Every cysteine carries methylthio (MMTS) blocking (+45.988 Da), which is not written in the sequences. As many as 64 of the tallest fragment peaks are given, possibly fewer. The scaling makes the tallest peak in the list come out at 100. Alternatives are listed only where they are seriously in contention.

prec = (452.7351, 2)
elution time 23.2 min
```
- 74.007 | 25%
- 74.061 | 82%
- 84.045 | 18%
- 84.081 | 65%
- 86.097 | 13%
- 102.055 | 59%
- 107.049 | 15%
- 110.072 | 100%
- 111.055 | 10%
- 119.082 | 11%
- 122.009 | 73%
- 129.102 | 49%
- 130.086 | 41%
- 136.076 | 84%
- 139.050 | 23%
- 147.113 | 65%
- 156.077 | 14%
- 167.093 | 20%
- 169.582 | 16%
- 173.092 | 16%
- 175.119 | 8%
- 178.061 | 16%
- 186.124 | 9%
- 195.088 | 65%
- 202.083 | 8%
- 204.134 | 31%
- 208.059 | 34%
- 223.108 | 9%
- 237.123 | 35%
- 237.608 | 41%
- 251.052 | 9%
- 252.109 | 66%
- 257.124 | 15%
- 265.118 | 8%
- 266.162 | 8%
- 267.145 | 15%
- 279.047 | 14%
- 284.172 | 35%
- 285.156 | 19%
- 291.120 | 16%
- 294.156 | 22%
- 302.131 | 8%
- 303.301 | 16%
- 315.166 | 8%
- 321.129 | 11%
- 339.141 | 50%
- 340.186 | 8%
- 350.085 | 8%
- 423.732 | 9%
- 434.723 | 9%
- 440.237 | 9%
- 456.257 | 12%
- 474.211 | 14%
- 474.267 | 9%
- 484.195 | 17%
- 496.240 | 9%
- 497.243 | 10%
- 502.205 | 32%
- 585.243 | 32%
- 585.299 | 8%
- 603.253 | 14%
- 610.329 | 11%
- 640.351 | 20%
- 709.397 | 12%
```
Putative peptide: TYSLHQR
Confidence: 0.60
Neutral mass: 903.456 Da
Annotated peaks:
```
- 74.007 | 25% unassigned
- 74.061 | 82% a(1)
- 84.045 | 18% immonium Q-17
- 84.081 | 65% unassigned
- 86.097 | 13% immonium L/I
- 102.055 | 59% unassigned
- 107.049 | 15% unassigned
- 110.072 | 100% immonium H
- 111.055 | 10% unassigned
- 119.082 | 11% unassigned
- 122.009 | 73% unassigned
- 129.102 | 49% unassigned
- 130.086 | 41% unassigned
- 136.076 | 84% immonium Y
- 139.050 | 23% unassigned
- 147.113 | 65% unassigned
- 156.077 | 14% unassigned
- 167.093 | 20% unassigned
- 169.582 | 16% unassigned
- 173.092 | 16% unassigned
- 175.119 | 8% y(1)
- 178.061 | 16% unassigned
- 186.124 | 9% unassigned
- 195.088 | 65% unassigned
- 202.083 | 8% unassigned
- 204.134 | 31% unassigned
- 208.059 | 34% unassigned
- 223.108 | 9% unassigned
- 237.123 | 35% a(2)
- 237.608 | 41% unassigned
- 251.052 | 9% unassigned
- 252.109 | 66% unassigned
- 257.124 | 15% unassigned
- 265.118 | 8% b(2)
- 266.162 | 8% unassigned
- 267.145 | 15% unassigned
- 279.047 | 14% unassigned
- 284.172 | 35% unassigned
- 285.156 | 19% unassigned
- 291.120 | 16% unassigned
- 294.156 | 22% unassigned
- 302.131 | 8% unassigned
- 303.301 | 16% unassigned
- 315.166 | 8% unassigned
- 321.129 | 11% unassigned
- 339.141 | 50% unassigned
- 340.186 | 8% unassigned
- 350.085 | 8% unassigned
- 423.732 | 9% unassigned
- 434.723 | 9% unassigned
- 440.237 | 9% y(3)
- 456.257 | 12% unassigned
- 474.211 | 14% unassigned
- 474.267 | 9% unassigned
- 484.195 | 17% unassigned
- 496.240 | 9% unassigned
- 497.243 | 10% unassigned
- 502.205 | 32% unassigned
- 585.243 | 32% unassigned
- 585.299 | 8% unassigned
- 603.253 | 14% unassigned
- 610.329 | 11% unassigned
- 640.351 | 20% y(5)
- 709.397 | 12% unassigned
```

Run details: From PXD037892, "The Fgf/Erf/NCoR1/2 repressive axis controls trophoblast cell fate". The sample originates from Mus musculus. Anti-FLAG M2 co-immunoprecipitation from nuclear extracts of Tbl1x-3xFlag trophoblast stem cells; on-bead trypsin/LysC digestion; nano RSLC coupled to Orbitrap Fusion Lumos or Q Exactive HF. Experimental condition: strain: TSGFP trophoblast stem cell line; material: trophoblast stem cells; genotype: Tbl1x-3xFlag overexpression; treatment: PD0325901; dose: 3 µM; extract: anti-FLAG co-immunoprecipitation of nuclear extract, on-bead digest; method: Q Exactive HF. Proteins were cut into peptides with trypsin. The data were collected using HCD fragmentation.